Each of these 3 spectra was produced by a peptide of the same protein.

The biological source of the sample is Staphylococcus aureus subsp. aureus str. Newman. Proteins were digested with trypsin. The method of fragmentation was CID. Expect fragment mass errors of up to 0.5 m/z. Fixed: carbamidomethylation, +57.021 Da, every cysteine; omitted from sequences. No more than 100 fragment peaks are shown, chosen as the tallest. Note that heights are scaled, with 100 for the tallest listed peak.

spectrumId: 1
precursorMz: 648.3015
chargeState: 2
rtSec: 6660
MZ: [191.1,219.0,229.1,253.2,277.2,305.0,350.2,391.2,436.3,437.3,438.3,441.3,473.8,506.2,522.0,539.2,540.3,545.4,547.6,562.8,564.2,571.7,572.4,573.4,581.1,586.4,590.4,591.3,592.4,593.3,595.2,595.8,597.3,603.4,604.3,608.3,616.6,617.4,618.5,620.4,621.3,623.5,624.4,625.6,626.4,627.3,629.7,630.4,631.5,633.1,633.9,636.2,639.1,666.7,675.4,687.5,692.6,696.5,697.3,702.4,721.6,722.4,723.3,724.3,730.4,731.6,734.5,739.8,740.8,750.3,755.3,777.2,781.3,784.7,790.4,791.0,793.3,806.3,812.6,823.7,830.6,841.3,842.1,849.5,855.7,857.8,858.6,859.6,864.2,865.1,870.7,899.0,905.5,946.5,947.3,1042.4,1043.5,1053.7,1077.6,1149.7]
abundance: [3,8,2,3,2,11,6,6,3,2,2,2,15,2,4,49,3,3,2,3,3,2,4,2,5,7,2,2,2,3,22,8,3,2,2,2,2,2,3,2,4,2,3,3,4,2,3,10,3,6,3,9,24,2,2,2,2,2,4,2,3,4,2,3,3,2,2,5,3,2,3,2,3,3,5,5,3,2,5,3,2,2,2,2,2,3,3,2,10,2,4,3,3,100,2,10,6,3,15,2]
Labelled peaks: {"191.1": "a2", "219.0": "b2", "350.2": "b3", "391.2": "y3", "473.8": "y8++", "506.2": "y4", "539.2": "y9++", "621.3": "y5", "639.1": "p-H2O++", "790.4": "b7", "905.5": "b8", "946.5": "y8", "947.3": "y8 M+1", "1077.6": "y9"}
Candidate: AFMPDIDDPFK
Probability: 0.99

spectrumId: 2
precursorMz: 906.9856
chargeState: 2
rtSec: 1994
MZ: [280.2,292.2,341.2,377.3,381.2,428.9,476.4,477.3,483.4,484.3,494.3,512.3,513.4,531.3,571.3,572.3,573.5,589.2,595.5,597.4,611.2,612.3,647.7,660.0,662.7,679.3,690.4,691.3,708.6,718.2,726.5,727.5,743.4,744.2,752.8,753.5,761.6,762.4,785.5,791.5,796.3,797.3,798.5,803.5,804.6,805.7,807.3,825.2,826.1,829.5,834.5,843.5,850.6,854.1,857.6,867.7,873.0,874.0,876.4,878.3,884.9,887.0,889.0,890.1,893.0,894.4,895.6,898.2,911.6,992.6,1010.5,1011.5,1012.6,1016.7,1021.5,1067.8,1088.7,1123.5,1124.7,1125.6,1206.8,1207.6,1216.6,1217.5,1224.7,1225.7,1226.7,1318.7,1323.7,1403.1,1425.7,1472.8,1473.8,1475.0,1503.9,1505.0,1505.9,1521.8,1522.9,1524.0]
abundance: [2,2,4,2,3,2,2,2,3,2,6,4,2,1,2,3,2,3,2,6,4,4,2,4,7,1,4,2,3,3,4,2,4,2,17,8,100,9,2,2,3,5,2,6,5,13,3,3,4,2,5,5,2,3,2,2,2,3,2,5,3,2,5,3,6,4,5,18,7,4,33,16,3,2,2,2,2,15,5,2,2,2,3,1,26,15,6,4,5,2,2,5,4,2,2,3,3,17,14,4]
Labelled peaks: {"341.2": "y3", "483.4": "y5", "572.3": "b5-NH3", "597.4": "y6", "690.4": "b6", "726.5": "y7", "727.5": "y7 M+1", "761.6": "y15++", "785.5": "b7-H2O", "797.3": "y8", "803.5": "b7", "805.7": "b15++", "894.4": "y9-NH3", "898.2": "p-H2O++", "911.6": "y9", "992.6": "y10-H2O", "1010.5": "y10", "1011.5": "y10 M+1", "1016.7": "b9", "1123.5": "y11", "1124.7": "y11 M+1", "1216.6": "b11", "1217.5": "b11 M+1", "1224.7": "y12", "1225.7": "y12 M+1", "1323.7": "y13", "1472.8": "b14", "1473.8": "b14 M+1", "1503.9": "y15-H2O", "1521.8": "y15", "1522.9": "y15 M+1"}
Candidate: YKPTVTIVNAENAAHGK
Probability: 0.99

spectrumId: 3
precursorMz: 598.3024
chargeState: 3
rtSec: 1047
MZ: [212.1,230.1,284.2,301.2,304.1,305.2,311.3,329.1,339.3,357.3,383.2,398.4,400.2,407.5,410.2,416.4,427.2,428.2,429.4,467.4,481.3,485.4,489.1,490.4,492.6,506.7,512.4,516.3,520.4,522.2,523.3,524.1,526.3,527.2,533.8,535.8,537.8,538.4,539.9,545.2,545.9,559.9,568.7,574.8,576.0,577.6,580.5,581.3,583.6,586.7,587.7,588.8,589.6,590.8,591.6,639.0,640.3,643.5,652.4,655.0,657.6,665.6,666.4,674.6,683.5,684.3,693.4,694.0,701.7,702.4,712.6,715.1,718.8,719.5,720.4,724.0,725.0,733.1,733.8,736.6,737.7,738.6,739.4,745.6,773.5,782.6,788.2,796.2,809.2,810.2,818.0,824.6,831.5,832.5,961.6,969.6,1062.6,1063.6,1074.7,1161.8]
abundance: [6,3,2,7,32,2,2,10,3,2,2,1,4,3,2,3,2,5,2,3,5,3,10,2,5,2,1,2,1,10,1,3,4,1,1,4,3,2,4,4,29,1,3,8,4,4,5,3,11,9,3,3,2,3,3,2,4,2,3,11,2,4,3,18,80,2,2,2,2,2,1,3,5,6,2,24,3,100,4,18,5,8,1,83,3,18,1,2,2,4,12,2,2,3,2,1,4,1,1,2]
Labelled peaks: {"212.1": "b3-H2O", "230.1": "b3", "301.2": "a4", "304.1": "y2", "311.3": "b4-H2O", "329.1": "b4", "410.2": "b5-H2O", "428.2": "b5", "481.3": "b10++", "489.1": "y13+++", "522.2": "y14+++", "535.8": "y9++", "537.8": "b11++", "545.9": "y15+++", "574.8": "y16+++", "652.4": "b13++", "655.0": "y11++", "674.6": "y12-H2O++", "683.5": "y12++", "724.0": "y13-H2O++", "733.1": "y13++", "736.6": "b15-H2O++", "745.6": "b15++", "782.6": "y14++", "818.0": "y15++", "832.5": "y7"}
Candidate: ASAVVGTHTHIQTADER
Probability: 0.99

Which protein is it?
Uncharacterized protein (NWMN_1197, A0A0H3K7U2).

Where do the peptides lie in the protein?
YKPTVTIVNAENAAHGK (29-45), AFMPDIDDPFK (119-129), ASAVVGTHTHIQTADER (168-184).

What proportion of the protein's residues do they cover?
45 of the 265 residues, or 17%.